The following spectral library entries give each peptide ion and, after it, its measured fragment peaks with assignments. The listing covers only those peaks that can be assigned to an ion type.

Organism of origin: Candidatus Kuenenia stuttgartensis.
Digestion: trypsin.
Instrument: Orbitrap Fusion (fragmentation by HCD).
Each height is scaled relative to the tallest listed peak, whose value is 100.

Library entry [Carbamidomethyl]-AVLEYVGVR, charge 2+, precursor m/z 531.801
136.076, int 2 <immonium Y>;
175.120, int 5 <y1>;
200.140, int 69 <a2>;
215.140, int 1 <int LE-CO>;
228.136, int 21 <b2>;
243.135, int 3 <int LE>;
257.162, int 2 <y2-NH3>;
314.184, int 2 <y3-NH3>;
331.211, int 5 <y3>;
341.220, int 3 <b3>;
406.199, int 3 <int LEY>;
413.253, int 1 <y4-NH3>;
430.279, int 5 <y4>;
470.263, int 2 <b4>;
576.317, int 1 <y5-NH3>;
593.344, int 20 <y5>;
704.377, int 2 <y6-H2O>;
722.387, int 29 <y6>;
817.461, int 1 <y7-H2O>;
818.443, int 1 <y7-NH3>;
835.472, int 100 <y7>;
934.541, int 8 <y8>
Est. probability: 0.85

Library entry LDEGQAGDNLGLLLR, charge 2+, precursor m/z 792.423
175.120, int 11 <y1>;
186.089, int 9 <int GQ>;
201.125, int 8 <a2>;
229.120, int 24 <b2>;
245.078, int 9 <int DE>;
288.205, int 11 <y2>;
297.121, int 14 <int EGQ-H2O>;
302.100, int 6 <int DEG>;
315.132, int 7 <int EGQ>;
358.163, int 8 <b3>;
401.289, int 17 <y3>;
415.185, int 4 <b4>;
430.159, int 6 <int DEGQ>;
514.374, int 6 <y4>;
543.244, int 5 <b5>;
571.396, int 32 <y5>;
576.333, int 5 <y11-H2O++>;
605.336, int 3 <y12-NH3++>;
614.281, int 4 <b6>;
684.481, int 11 <y6>;
798.524, int 25 <y7>;
913.552, int 15 <y8>;
970.574, int 100 <y9>;
1041.611, int 97 <y10>;
1152.643, int 5 <y11-NH3>;
1169.670, int 11 <y11>;
1209.665, int 5 <y12-NH3>;
1226.692, int 28 <y12>;
1355.734, int 6 <y13>;
1470.763, int 3 <y14>
Est. probability: 0.99

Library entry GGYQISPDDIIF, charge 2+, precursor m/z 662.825
120.082, int 92 <immonium F>;
136.076, int 66 <immonium Y>;
166.087, int 100 <y1>;
278.115, int 30 <b3>;
279.172, int 47 <y2>;
292.131, int 35 <int YQ>;
328.116, int 69 <int PDD>;
406.174, int 55 <b4>;
413.205, int 37 <int ISPD>;
415.148, int 69 <int SPDD>;
441.200, int 57 <int PDDI>;
491.264, int 20 <a5>;
519.259, int 44 <b5>;
554.285, int 26 <int PDDII>;
606.292, int 41 <b6>;
719.365, int 13 <y6>;
915.388, int 23 <b9-H2O>;
933.400, int 53 <b9>;
1028.474, int 27 <b10-H2O>;
1046.484, int 49 <b10>
Est. probability: 0.99

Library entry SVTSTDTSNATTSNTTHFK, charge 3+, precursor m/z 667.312
159.114, int 100 <a2>;
161.093, int 7 <int TS-CO>;
171.077, int 6 <int TS-H2O>;
187.109, int 33 <b2>;
189.088, int 10 <int TS>;
217.083, int 5 <int TD>;
288.157, int 7 <b3>;
294.183, int 8 <y2>;
405.164, int 6 <int TSTD>;
431.242, int 8 <y3>;
532.291, int 5 <y4>;
633.339, int 5 <y5>;
654.816, int 4 <y12++>;
705.340, int 5 <y13++>;
747.383, int 8 <y6>;
762.854, int 4 <y14++>;
804.373, int 4 <y15-H2O++>;
804.872, int 5 <y15-NH3++>;
813.379, int 8 <y15++>;
834.415, int 20 <y7>;
856.894, int 6 <y16++>;
898.414, int 4 <y17-H2O++>;
898.911, int 5 <y17-NH3++>;
907.419, int 12 <y17++>;
935.464, int 28 <y8>;
1036.512, int 33 <y9>;
1107.549, int 16 <y10>;
1221.592, int 11 <y11>;
1308.625, int 10 <y12>
Est. probability: 0.99

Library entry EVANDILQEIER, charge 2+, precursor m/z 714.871
175.120, int 12 <y1>;
186.088, int 9 <int AN>;
201.125, int 53 <a2>;
211.109, int 8 <b2-H2O>;
229.120, int 20 <b2>;
230.078, int 6 <int ND>;
282.146, int 8 <b3-H2O>;
301.116, int 21 <int AND>;
304.163, int 10 <y2>;
397.173, int 7 <b4-NH3>;
417.248, int 11 <y3>;
511.217, int 27 <b5-H2O>;
546.291, int 21 <y4>;
674.350, int 48 <y5>;
787.435, int 100 <y6>;
900.520, int 38 <y7>;
1015.547, int 36 <y8>;
1129.590, int 35 <y9>;
1200.628, int 59 <y10>
Est. probability: 0.99

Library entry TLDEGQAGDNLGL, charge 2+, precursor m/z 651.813
132.103, int 49 <y1>;
171.114, int 17 <y2-H2O>;
187.145, int 100 <a2>;
189.125, int 97 <y2>;
200.141, int 10 <int NL-CO>;
215.140, int 37 <b2>;
228.135, int 11 <int NL>;
230.078, int 11 <int DN>;
245.078, int 19 <int DE>;
287.100, int 20 <int GDN>;
302.100, int 9 <int DEG>;
302.209, int 12 <y3>;
330.168, int 25 <b3>;
358.138, int 15 <int AGDN>;
400.185, int 13 <int GDNL>;
430.159, int 11 <int DEGQ>;
459.211, int 13 <b4>;
498.222, int 9 <b5-H2O>;
626.282, int 16 <b6-H2O>;
642.312, int 8 <y7-NH3>;
644.292, int 20 <b6>;
697.319, int 16 <b7-H2O>;
715.330, int 21 <b7>;
887.379, int 14 <b9>;
983.412, int 17 <b10-H2O>;
984.396, int 13 <b10-NH3>;
1001.423, int 38 <b10>;
1114.506, int 11 <b11>
Est. probability: 0.99